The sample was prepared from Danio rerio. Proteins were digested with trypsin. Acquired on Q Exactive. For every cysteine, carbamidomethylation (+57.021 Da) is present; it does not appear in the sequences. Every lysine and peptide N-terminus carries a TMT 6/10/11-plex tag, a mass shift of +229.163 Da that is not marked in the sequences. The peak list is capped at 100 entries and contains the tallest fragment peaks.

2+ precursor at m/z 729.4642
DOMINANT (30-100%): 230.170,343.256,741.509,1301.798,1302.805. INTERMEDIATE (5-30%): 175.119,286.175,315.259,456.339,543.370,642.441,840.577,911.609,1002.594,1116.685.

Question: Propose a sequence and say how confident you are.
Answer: LLSVVVAALTSR
P(correct): 99%

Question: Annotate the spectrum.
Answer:
- 175.119: y1 +R
- 1002.594: y10
- 343.256: b1 +L
- 456.339: b2 +L
- 543.370: b3 +S
- 642.441: b4 +V
- 741.509: b5 +V
- 840.577: b6 +V
- 911.609: b7 +A
- 315.259: a1
- 286.175: internal SVV
- 230.170: whole tag

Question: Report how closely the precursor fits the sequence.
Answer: Using the theoretical m/z of 729.4663, one obtains an error of -2.8 ppm.

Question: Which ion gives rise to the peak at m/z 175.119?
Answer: The ion y1 accounts for m/z 175.119: the last residue (R), charge 1+.